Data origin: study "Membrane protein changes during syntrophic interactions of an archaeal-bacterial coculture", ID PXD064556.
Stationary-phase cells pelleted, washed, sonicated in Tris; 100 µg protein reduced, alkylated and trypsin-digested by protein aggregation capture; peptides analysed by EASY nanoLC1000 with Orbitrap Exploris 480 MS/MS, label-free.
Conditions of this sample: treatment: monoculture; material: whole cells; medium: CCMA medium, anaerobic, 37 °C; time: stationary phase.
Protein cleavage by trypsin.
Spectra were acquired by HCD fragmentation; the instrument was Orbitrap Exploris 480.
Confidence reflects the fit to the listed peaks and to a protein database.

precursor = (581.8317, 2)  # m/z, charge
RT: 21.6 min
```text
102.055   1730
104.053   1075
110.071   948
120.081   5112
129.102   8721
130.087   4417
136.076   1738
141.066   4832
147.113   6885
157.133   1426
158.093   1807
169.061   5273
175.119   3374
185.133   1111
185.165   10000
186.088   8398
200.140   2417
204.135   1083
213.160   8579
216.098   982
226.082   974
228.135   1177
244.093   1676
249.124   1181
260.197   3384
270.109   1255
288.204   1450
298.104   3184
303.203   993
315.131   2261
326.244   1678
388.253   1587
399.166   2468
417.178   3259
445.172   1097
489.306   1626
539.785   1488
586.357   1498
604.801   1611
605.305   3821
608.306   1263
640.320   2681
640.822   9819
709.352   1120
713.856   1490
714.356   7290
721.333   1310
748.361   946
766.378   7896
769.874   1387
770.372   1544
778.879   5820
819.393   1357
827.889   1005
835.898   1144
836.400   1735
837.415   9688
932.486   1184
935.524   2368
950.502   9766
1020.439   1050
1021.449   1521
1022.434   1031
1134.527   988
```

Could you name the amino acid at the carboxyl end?
Lysine, K.

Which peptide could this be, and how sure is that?
- IVIAGTSSMVGK (confidence 99%)

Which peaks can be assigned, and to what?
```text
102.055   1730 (n/a)
104.053   1075 (immonium M)
110.071   948 (n/a)
120.081   5112 (n/a)
129.102   8721 (y1-H2O)
130.087   4417 (y1-NH3)
136.076   1738 (n/a)
141.066   4832 (n/a)
147.113   6885 (y1)
157.133   1426 (n/a)
158.093   1807 (n/a)
169.061   5273 (n/a)
175.119   3374 (n/a)
185.133   1111 (n/a)
185.165   10000 (a2)
186.088   8398 (n/a)
200.140   2417 (n/a)
204.135   1083 (y2)
213.160   8579 (b2)
216.098   982 (n/a)
226.082   974 (n/a)
228.135   1177 (n/a)
244.093   1676 (n/a)
249.124   1181 (n/a)
260.197   3384 (n/a)
270.109   1255 (n/a)
288.204   1450 (n/a)
298.104   3184 (n/a)
303.203   993 (y3)
315.131   2261 (n/a)
326.244   1678 (b3)
388.253   1587 (n/a)
399.166   2468 (n/a)
417.178   3259 (n/a)
445.172   1097 (n/a)
489.306   1626 (n/a)
539.785   1488 (n/a)
586.357   1498 (n/a)
604.801   1611 (n/a)
605.305   3821 (n/a)
608.306   1263 (y6)
640.320   2681 (n/a)
640.822   9819 (n/a)
709.352   1120 (y7)
713.856   1490 (n/a)
714.356   7290 (n/a)
721.333   1310 (n/a)
748.361   946 (y8-H2O)
766.378   7896 (y8)
769.874   1387 (n/a)
770.372   1544 (n/a)
778.879   5820 (n/a)
819.393   1357 (n/a)
827.889   1005 (n/a)
835.898   1144 (n/a)
836.400   1735 (n/a)
837.415   9688 (y9)
932.486   1184 (y10-H2O)
935.524   2368 (n/a)
950.502   9766 (y10)
1020.439   1050 (n/a)
1021.449   1521 (n/a)
1022.434   1031 (n/a)
1134.527   988 (n/a)
```

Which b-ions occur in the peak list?
b2 and b3.